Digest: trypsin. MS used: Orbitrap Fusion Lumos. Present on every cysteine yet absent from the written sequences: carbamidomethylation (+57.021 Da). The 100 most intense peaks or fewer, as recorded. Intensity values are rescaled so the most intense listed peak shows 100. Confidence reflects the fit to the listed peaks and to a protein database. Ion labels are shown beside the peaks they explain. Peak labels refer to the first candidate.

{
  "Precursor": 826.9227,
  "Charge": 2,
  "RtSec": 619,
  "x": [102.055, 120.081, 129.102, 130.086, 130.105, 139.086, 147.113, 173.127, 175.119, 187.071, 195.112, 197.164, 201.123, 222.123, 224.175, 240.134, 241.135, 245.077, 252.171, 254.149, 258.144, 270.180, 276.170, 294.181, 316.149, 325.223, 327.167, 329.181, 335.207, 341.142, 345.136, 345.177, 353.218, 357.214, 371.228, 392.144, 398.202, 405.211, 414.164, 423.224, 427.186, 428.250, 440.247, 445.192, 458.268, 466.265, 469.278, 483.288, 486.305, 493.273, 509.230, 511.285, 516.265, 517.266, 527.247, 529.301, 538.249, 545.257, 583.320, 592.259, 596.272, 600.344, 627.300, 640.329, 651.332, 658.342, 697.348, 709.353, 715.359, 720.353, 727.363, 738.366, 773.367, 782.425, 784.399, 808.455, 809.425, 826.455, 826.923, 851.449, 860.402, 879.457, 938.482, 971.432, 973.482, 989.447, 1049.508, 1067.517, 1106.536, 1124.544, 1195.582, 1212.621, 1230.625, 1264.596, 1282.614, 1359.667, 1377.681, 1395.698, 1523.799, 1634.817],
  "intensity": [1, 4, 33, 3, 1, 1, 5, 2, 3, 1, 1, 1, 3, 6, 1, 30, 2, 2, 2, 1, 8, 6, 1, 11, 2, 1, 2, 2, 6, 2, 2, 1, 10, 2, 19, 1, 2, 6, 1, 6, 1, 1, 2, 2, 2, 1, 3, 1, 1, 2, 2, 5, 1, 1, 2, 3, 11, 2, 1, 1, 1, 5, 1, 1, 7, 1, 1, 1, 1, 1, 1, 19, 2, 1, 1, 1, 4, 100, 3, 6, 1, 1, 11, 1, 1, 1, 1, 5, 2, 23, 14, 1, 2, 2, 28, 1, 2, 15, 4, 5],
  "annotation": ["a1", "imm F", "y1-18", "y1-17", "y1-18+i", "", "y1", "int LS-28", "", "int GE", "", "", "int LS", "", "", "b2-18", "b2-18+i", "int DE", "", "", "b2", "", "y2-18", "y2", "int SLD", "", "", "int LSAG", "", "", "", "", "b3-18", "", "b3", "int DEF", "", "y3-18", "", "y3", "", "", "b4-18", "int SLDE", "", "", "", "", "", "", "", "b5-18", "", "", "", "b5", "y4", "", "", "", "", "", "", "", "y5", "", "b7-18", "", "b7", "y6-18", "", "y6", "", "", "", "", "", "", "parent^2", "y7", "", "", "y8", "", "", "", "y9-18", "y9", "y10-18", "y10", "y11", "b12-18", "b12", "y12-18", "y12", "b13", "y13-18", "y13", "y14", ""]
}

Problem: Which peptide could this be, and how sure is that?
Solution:
- EKLSAGESISLDEFK - secure, 99%

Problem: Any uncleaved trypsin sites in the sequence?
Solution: It contains 1, located after K2.